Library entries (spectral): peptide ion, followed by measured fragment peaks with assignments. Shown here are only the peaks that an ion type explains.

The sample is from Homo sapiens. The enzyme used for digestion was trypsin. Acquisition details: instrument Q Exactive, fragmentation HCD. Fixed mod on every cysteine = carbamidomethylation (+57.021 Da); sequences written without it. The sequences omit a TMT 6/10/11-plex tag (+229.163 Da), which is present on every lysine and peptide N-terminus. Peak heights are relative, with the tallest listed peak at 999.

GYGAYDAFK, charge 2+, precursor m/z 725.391
[120.080:44] imm(F)
[136.076:50] imm(Y)
[230.170:999] whole tag
[259.196:92] a1
[287.191:250] b1
[376.275:425] y1
[422.259:243] a2
[450.254:201] b2
[507.274:211] b3
[523.343:244] y2
[550.317:207] a4
[578.312:327] b4
[594.380:656] y3
[709.406:171] y4
[713.378:80] a5
[741.374:130] b5
[856.402:915] b6
[872.469:104] y5
[927.438:248] b7
[943.500:66] y6
[1000.529:166] y7
[1046.505:42] a8
[1074.507:101] b8
[1163.587:75] y8
Conf.: firm

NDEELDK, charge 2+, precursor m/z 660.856
[230.170:999] whole tag
[316.217:50] a1
[344.213:129] b1
[376.275:906] y1
[459.240:471] b2
[491.303:143] y2
[588.282:136] b3
[604.386:146] y3
[651.849:58] prec-H2O++
[652.345:77] prec-NH3++
[689.330:75] a4
[717.326:441] b4
[733.429:142] y4
[830.411:186] b5
[862.474:242] y5
[945.434:399] b6
Conf.: firm